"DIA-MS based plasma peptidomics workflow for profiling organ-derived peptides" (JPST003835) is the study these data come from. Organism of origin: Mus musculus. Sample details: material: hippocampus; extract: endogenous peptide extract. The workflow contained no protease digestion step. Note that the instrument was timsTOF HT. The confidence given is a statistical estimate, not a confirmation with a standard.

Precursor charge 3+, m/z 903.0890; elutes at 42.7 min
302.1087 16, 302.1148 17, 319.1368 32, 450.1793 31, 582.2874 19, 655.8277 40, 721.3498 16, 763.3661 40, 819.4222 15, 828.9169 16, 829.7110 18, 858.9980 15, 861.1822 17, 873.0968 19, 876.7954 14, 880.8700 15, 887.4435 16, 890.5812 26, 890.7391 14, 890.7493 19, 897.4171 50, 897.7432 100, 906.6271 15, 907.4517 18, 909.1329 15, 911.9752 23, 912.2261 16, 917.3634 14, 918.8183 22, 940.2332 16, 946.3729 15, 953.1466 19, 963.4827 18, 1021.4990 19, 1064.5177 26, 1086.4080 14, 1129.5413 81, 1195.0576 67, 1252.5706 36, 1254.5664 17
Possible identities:
  ASVRSGGSSQVFFMTLNRNSMMNW, probability 90%
Modifications: none
Elemental formula: C115H179N35O35S3
Explained intensity: 41%
Species: Mus musculus
Observed mass: 2706.245 Da
Fragment matches: 302.1148 y2-NH3; 319.1368 y2; 450.1793 y3; 582.2874 b12++; 655.8277 b13++; 721.3498 b14++; 763.3661 b15-NH3++; 897.4171 p-NH3+++; 963.4827 b18++; 1129.5413 b21++; 1195.0576 b22++